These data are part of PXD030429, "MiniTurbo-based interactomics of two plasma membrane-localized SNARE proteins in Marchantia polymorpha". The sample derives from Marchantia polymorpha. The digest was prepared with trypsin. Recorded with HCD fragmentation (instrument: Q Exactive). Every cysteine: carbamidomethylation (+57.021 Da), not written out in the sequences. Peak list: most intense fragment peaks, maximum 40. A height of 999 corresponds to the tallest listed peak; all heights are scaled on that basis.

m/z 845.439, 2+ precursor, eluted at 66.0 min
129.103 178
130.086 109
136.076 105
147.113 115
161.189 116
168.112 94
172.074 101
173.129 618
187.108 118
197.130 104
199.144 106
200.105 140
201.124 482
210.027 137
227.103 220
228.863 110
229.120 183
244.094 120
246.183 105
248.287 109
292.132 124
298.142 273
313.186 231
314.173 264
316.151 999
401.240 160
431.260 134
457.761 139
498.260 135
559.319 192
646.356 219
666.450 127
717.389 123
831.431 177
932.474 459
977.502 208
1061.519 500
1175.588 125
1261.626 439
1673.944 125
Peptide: SIDISLETNASGAGGAVK, high, 99%
Modified residues: none | Monoisotopic mass: 1688.8581 Da | Matched intensity: 64% | Bonds covered: 12 of 17 | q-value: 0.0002 | Order not fixed by the main ion series: S1-I2, S5-L6, G12-A13, G14-A16
Ion assignments: y1-18 at 129.103, y1-17 at 130.086, y1 at 147.113, a2 at 173.129, b2 at 201.124, int. ID at 229.120, y2 at 246.183, b3-18 at 298.142, b3 at 316.151, y5 at 431.260, b5-18 at 498.260, y7 at 559.319, y8 at 646.356, y9 at 717.389, y10 at 831.431, y11 at 932.474, y12 at 1061.519, y14 at 1261.626